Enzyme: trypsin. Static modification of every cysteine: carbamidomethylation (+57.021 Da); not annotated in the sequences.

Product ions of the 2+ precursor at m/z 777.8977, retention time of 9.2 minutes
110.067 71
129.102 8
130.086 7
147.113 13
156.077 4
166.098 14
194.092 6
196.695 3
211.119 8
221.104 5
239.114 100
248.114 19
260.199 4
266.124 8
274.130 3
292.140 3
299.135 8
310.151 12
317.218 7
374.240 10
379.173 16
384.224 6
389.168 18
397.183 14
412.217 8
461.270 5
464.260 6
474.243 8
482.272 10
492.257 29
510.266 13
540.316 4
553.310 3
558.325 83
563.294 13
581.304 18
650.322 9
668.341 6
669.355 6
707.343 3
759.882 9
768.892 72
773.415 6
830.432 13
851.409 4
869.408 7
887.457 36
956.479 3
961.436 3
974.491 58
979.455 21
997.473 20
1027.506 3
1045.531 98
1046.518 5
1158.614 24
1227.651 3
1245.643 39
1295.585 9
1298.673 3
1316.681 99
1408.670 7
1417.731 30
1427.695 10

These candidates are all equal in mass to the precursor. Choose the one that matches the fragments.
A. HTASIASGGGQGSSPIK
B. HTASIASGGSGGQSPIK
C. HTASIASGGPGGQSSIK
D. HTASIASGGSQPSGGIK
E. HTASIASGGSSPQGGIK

(D)
How many b and y ions does each candidate match? 19 for A, 20 for B, 19 for C, 25 for D and 22 for E.

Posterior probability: 0.99
Fragment assignments: 147.113 y1+; 260.199 y2+; 317.218 y3+; 374.240 y4+; 461.270 y5+; 558.325 y6+; 773.415 y8+; 830.432 y9+; 887.457 y10+; 974.491 y11+; 1045.531 y12+; 1158.614 y13+; 1245.643 y14+; 1316.681 y15+; 1417.731 y16+; 239.114 b2+; 310.151 b3+; 397.183 b4+; 510.266 b5+; 581.304 b6+; 668.341 b7+; 869.408 b10+; 997.473 b11+; 1295.585 b15+; 1408.670 b16+; 129.102 y1-H2O+; 130.086 y1-NH3+; 540.316 y6-H2O+; 669.355 y7-NH3+; 956.479 y11-H2O+; 1027.506 y12-H2O+; 1298.673 y15-H2O+; 221.104 b2-H2O+; 292.140 b3-H2O+; 379.173 b4-H2O+; 492.257 b5-H2O+; 563.294 b6-H2O+; 650.322 b7-H2O+; 707.343 b8-H2O+; 851.409 b10-H2O+; 979.455 b11-H2O+; 211.119 a2+; 482.272 a5+; 553.310 a6+; 768.892 parent-H2O++; 299.135 internal PSGG; 412.217 internal PSGGI